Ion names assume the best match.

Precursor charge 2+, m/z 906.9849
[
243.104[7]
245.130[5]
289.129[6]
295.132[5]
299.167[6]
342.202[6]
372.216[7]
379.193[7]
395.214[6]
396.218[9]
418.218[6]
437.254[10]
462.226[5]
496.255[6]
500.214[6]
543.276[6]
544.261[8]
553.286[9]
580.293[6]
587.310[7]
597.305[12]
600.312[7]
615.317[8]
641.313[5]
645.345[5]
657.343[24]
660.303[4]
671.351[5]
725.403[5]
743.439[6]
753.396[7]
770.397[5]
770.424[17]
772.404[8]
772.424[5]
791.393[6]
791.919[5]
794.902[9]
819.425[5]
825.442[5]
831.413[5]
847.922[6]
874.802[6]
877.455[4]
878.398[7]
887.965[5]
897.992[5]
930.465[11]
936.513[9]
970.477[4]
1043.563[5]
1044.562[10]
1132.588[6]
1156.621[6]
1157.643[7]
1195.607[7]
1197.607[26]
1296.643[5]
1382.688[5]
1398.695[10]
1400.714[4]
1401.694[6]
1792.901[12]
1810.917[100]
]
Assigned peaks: 437.254 (y3 +VYR) | 600.312 (y4 +Y) | 671.351 (y5 +A) | 772.404 (y6 +T) | 930.465 (y8 +GT) | 1043.563 (y9 +L) | 1156.621 (y10 +I) | 657.343 (b6) | 770.424 (b7 +I) | 753.396 (b7-NH3) | 897.992 (prec-H2O 2+)
Rank 1: LINQGMILGTTAYVYR
Probability correct: 90%
Chemical formula: C82H133N21O23S
Monoisotopic mass: 1811.9604 Da
Precursor mass error: -2.8 ppm
Intensity explained: 19%
Bonds covered: 7 of 15
From protein: Leucine--tRNA ligase (leuS, A5FMG2)
Observed mass: 1811.955 Da
Stretches of unproven order: L1-M6, G9-T10, V14-R16

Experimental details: Biological source: Flavobacterium johnsoniae. Peptides were generated by digestion with trypsin. The peptides were measured on timsTOF Pro.